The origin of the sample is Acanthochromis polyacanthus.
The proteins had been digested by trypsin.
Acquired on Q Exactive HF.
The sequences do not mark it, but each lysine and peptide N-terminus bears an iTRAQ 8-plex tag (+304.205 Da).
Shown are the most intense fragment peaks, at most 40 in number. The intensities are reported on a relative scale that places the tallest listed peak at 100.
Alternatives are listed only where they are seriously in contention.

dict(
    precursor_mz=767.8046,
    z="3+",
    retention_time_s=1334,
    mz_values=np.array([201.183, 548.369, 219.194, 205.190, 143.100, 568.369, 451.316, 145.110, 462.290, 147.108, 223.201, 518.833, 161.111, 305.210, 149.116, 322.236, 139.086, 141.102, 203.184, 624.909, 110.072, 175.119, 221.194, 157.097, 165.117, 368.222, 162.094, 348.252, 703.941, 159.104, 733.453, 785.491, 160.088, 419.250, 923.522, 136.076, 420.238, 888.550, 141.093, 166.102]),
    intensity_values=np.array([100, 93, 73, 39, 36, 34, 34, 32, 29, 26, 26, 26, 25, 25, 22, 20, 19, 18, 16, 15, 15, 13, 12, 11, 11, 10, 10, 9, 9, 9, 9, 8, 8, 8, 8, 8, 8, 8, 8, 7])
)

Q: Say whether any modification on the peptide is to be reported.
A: Yes, it carries oxidation on M9.

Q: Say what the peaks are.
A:
305.210: tag ion
451.316: y1+
462.290: b3++
518.833: b4++
548.369: y2+
568.369: b5++
624.909: b6++
703.941: b8++

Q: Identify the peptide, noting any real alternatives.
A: GKEIVLTGM[Oxidation]SLPK
Chance of being right: 99%

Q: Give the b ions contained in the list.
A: b3, b4, b5, b6 and b8.

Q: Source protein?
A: Cytoplasmic dynein 1 heavy chain 1 (A0A3Q1GM75), residues 3901 to 3913.

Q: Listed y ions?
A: y1 and y2.